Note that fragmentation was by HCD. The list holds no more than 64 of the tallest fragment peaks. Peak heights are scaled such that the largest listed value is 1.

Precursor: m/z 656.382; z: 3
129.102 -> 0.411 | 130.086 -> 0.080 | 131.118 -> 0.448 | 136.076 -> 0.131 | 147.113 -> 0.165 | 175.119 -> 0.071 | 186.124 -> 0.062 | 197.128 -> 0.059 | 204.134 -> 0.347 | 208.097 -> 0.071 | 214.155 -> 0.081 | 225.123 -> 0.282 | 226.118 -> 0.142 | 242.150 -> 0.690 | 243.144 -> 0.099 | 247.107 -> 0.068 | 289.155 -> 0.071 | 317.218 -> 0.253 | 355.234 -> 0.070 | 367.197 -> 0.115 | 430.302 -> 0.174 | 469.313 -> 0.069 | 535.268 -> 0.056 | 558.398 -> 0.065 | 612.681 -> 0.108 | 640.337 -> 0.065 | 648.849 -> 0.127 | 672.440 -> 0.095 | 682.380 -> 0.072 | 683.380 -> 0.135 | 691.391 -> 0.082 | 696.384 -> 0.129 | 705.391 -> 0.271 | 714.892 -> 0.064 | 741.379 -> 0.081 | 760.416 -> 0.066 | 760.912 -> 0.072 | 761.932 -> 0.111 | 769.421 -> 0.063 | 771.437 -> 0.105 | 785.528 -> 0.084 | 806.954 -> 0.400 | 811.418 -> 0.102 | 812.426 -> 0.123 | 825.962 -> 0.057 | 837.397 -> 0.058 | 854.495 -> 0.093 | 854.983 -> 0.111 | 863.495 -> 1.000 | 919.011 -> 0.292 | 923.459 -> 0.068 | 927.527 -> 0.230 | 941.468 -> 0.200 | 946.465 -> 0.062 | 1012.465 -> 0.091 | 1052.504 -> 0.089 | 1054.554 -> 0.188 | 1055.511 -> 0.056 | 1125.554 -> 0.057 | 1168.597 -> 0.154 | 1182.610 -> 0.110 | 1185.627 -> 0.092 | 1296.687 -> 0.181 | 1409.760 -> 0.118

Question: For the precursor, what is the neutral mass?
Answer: That works out to 1966.124 Da: (m/z − 1.00728) × 3.

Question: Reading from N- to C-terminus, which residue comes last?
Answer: K, lysine.

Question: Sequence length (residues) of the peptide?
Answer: 17 residues in total.

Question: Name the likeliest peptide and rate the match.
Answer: LQLAIRNDEELNKLLGK
Confidence: 99%
Other possibilities: -

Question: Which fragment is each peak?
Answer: 129.102 y1-H2O; 130.086 y1-NH3; 147.113 y1; 186.124 y2-H2O; 204.134 y2; 214.155 a2; 225.123 b2-NH3; 242.150 b2; 243.144 int(NK); 317.218 y3; 355.234 b3; 430.302 y4; 469.313 int(LNKL); 558.398 y5; 672.440 y6; 714.892 y12^2+; 760.416 b13-H2O^2+; 760.912 b13-NH3^2+; 769.421 b13^2+; 771.437 y13^2+; 785.528 y7; 806.954 y14^2+; 825.962 b14^2+; 854.495 y15-H2O^2+; 854.983 y15-NH3^2+; 863.495 y15^2+; 919.011 y16-NH3^2+; 927.527 y16^2+; 1182.610 b10

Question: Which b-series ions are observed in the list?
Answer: b2, b3, b10, b13 and b14.